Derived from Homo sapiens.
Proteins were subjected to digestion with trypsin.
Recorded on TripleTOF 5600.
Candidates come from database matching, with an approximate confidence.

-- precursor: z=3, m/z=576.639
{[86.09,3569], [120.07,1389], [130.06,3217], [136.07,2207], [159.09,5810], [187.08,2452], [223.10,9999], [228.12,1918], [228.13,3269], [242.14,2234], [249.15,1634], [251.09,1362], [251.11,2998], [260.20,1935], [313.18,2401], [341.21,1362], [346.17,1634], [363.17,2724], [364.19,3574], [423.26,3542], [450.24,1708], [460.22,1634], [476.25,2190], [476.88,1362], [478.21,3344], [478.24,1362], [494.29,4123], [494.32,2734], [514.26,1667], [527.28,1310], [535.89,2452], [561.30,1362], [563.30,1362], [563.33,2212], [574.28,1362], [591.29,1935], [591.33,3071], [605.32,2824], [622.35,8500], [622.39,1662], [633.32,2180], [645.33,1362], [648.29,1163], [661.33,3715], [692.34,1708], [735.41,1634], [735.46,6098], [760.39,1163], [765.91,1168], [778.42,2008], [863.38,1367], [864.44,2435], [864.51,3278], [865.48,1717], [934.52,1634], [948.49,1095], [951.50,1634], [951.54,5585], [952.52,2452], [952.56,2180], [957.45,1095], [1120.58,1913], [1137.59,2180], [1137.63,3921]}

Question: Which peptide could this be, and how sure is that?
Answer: SYLNIWSELQAYIK
Est. probability: 0.99

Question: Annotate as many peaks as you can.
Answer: imm Y (136.07), y2 (260.20), b3-18 (346.17), internal QAY (363.17), b3 (364.19), y3 (423.26), b4-18 (460.22), y8^2 (476.25), b4 (478.24), y4 (494.29), b5-17 (574.28), y5-17 (605.32), y5 (622.35), b7 (864.44), y8 (951.50), y9-17 (1120.58), y9 (1137.59)

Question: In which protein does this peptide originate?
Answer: Adenylyl cyclase-associated protein 2 (CAP2, P40123), residues 187 to 200.

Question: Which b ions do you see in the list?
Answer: b3, b4 and b7.

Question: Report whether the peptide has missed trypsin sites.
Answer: None.

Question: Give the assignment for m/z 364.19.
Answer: That peak, m/z 364.19, is b3: the first 3 residues (SYL), charge 1+.